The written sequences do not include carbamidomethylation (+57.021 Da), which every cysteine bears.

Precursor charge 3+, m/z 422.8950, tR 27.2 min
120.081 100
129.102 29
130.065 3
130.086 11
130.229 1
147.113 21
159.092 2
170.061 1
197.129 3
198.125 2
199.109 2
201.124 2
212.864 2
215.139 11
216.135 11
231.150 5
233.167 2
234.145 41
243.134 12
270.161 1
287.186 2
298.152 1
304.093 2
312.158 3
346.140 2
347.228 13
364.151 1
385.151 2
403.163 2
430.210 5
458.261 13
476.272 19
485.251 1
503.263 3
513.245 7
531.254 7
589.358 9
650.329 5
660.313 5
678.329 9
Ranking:
  KWN[Deamidated]TFIELSK (prob. 0.98)
Modifications: deamidation on N3 | Formula: C60H91N13O17 | Calculated monoisotopic mass: 1265.6656 Da | Share of listed intensity explained: 93% | Bond coverage: 7 of 9 | Observed mass: 1265.663 Da
Annotation: 120.08 [immonium F], 129.10 [y(1)-H2O], 130.09 [y(1)-NH3], 147.11 [y(1)], 159.09 [immonium W], 201.12 [LS internal], 215.14 [IE-CO internal], 216.14 [y(2)-H2O], 234.15 [y(2)], 243.13 [IE internal], 287.19 [a(2)], 298.15 [b(2)-NH3], 346.14 [N[Deamidated]TF-H2O internal], 347.23 [y(3)], 364.15 [N[Deamidated]TF internal], 385.15 [WN[Deamidated]T-H2O internal], 403.16 [WN[Deamidated]T internal], 430.21 [b(3)], 458.26 [y(4)-H2O], 476.27 [y(4)], 503.26 [a(4)], 513.25 [b(4)-H2O], 531.25 [b(4)], 589.36 [y(5)], 650.33 [a(5)], 660.31 [b(5)-H2O], 678.33 [b(5)]

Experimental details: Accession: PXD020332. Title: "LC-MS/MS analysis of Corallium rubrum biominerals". This one is from Corallium rubrum. Hypochlorite-cleaned biominerals decalcified in 4% acetic acid; soluble and insoluble matrices separated, short SDS-PAGE single band, in-gel trypsin digestion; nanoLC C18 40 min gradient, Q Exactive HF, positive DDA top10 HCD. Experimental condition: material: sclerites; extract: insoluble organic matrix (acetic acid insoluble); setting: aquarium-cultured colonies, 18 °C seawater. Proteins were digested with trypsin. The mass spectrometer used for acquisition was Q Exactive HF.